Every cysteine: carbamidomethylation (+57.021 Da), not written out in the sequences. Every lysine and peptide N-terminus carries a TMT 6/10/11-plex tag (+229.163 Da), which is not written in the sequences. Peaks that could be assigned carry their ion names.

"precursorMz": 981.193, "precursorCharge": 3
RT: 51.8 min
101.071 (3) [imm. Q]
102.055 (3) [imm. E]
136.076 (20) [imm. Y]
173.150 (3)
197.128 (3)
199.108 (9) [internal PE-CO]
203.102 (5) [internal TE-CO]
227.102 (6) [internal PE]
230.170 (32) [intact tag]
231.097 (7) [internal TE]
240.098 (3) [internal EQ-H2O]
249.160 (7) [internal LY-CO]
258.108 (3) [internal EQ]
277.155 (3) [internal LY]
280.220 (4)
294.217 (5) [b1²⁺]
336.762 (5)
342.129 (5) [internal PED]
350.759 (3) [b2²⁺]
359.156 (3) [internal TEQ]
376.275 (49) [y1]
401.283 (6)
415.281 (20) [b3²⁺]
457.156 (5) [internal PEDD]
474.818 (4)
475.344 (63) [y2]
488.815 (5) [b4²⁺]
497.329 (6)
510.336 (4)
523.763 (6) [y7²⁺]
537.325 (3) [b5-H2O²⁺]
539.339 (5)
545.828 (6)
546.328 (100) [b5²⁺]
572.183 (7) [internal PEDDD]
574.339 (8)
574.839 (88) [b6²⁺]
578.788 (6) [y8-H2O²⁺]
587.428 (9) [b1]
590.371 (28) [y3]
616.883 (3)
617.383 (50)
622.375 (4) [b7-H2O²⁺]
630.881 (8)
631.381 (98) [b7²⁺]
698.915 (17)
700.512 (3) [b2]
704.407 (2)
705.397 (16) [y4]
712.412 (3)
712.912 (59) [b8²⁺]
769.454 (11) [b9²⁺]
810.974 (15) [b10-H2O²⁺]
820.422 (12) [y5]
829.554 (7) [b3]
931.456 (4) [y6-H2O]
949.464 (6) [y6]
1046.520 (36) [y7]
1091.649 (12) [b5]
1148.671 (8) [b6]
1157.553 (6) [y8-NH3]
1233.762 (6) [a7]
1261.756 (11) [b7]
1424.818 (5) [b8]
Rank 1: KLEFDGLYITEQPEDDDVK
Conf.: 99%
Alternative assignments: none in contention
Theoretical neutral mass: 2940.5577 Da | Share of listed intensity explained: 86% | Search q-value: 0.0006 | Protein match: Ryanodine receptor 1 (Ryr1, E9PZQ0) | Taxon: Mus musculus | Measured neutral mass: 2940.557 Da

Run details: This one is from Mus musculus. The digest was prepared with trypsin. Recorded with HCD fragmentation (instrument: Q Exactive).